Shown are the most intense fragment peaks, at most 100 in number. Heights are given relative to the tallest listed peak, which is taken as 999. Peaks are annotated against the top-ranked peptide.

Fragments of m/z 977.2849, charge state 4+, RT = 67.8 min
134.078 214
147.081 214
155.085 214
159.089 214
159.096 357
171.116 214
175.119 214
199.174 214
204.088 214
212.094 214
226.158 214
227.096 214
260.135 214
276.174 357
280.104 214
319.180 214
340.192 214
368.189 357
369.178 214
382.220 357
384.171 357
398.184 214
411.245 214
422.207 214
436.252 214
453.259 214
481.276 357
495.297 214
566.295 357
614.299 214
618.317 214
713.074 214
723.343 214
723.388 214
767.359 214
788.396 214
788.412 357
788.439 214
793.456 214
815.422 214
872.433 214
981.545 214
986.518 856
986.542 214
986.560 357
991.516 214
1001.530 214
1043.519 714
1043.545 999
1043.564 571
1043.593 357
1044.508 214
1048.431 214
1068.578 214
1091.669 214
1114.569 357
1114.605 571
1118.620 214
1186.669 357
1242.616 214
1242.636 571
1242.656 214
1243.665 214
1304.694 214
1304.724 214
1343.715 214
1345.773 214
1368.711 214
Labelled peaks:
  175.119 y(1)
  276.174 y(2)
  618.317 y(5)
  788.439 y(7)
  986.518 y(9)
  1043.545 y(10)
  1114.569 y(11)
  1242.636 y(13)
  1343.715 y(14)
  155.085 b(2)
  566.295 b(6)
  1243.665 b(12)
  1068.578 b(21)^2
  872.433 y(8)-NH3
  436.252 y(8)-H2O^2
  1001.530 b(10)-NH3
  368.189 int PGVN
  481.276 int PGVNI
Best hit: GPNPVTPEILKPDIIAPGVNILAGWTGAAGPTGLQVDTR
Chance of being right: 90%
Other candidates: none
Modifications: none | Monoisotopic mass: 3905.1051 Da | Precursor mass error: +1.4 ppm | Protein's organism: Vitis vinifera | Neutral mass: 3905.110 Da

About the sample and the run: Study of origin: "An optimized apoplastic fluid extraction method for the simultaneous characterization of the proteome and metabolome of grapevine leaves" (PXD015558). Organism of origin: Vitis vinifera. Conditions of this sample: material: leaf apoplastic fluid; extract: apoplastic proteins, methanol/ammonium acetate precipitated, in-gel trypsin digest. Protease for the digest: trypsin. Acquisition instrument: TripleTOF 6600.